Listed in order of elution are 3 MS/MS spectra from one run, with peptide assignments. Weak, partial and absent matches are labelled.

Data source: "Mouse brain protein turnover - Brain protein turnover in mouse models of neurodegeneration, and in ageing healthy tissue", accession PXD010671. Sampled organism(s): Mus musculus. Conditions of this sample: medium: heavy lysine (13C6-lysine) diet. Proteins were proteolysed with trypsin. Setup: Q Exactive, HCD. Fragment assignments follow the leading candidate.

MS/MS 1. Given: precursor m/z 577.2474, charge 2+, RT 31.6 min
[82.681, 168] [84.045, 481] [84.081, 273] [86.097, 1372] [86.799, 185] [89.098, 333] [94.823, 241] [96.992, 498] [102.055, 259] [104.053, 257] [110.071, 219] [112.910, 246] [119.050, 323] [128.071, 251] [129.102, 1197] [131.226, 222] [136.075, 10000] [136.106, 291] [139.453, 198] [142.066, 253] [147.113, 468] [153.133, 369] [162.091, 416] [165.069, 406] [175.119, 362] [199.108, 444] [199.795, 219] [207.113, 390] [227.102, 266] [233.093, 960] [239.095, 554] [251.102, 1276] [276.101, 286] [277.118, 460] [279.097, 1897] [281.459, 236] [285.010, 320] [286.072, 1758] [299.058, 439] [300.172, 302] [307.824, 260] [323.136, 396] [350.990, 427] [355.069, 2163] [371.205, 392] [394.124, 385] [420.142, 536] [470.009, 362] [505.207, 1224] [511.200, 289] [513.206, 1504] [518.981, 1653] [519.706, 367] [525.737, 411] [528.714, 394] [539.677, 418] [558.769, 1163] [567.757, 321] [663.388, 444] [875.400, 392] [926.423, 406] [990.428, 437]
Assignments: no assignments
Hits: no peptide assigned
Measured neutral mass: 1152.480 Da

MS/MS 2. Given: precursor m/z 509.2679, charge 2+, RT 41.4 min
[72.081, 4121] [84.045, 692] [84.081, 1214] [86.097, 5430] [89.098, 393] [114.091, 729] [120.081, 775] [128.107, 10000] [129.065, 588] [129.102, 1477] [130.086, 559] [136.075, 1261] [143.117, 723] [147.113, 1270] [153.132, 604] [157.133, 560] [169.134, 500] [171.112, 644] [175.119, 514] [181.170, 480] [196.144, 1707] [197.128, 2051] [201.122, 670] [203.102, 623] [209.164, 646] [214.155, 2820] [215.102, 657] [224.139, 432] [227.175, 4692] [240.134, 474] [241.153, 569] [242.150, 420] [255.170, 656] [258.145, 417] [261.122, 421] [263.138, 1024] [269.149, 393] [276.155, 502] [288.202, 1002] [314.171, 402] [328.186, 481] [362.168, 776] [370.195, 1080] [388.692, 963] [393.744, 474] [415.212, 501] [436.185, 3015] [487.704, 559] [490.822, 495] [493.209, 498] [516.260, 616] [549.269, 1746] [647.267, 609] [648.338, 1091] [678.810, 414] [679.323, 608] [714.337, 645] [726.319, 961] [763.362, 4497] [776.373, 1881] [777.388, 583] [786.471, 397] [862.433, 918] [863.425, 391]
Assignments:
y1+: 153.13
y3+: 415.21
y4+: 516.26
y5+: 679.32
y6+: 776.37
y6++: 388.69
b2+: 242.15
b2-H2O+: 224.14
a2+: 214.16
internal PYT: 362.17
internal PYTM: 493.21
immonium Q-NH3: 84.05
immonium L/I: 86.10
immonium Y: 136.08
Hits:
#1 QIPYTMMK[Label:13C(6)] (prob. 0.65)
Measured neutral mass: 1016.521 Da

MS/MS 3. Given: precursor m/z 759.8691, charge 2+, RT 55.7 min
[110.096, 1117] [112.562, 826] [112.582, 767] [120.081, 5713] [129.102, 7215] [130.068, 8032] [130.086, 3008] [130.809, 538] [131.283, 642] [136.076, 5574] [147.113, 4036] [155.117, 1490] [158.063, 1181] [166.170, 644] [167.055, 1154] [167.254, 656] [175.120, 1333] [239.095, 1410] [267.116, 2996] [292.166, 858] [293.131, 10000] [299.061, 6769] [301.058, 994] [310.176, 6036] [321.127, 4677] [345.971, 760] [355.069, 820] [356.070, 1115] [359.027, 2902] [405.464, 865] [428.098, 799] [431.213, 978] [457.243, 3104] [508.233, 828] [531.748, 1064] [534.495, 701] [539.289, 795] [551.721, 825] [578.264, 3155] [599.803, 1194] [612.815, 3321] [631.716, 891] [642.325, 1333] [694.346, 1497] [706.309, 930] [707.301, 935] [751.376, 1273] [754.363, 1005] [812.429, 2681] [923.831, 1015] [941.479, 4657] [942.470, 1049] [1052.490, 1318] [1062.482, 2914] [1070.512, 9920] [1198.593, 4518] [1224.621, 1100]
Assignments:
y1+: 147.11
y2+: 310.18
y3+: 457.24
y5+: 642.33
y7+: 812.43
y8+: 941.48
y9+: 1070.51
y10+: 1198.59
y10++: 599.80
b1+: 158.06
b2+: 321.13
b4+: 578.26
b5+: 707.30
b9+: 1062.48
b9++: 531.75
y1-H2O+: 129.10
y1-NH3+: 130.09
y2-H2O+: 292.17
y9-H2O+: 1052.49
b3-H2O+: 431.21
a1+: 130.07
a2+: 293.13
immonium F: 120.08
immonium Y: 136.08
Hits:
#1 [Delta:H(2)C(2)]-MYKEEGLNAFYK (prob. 0.40)
Measured neutral mass: 1517.724 Da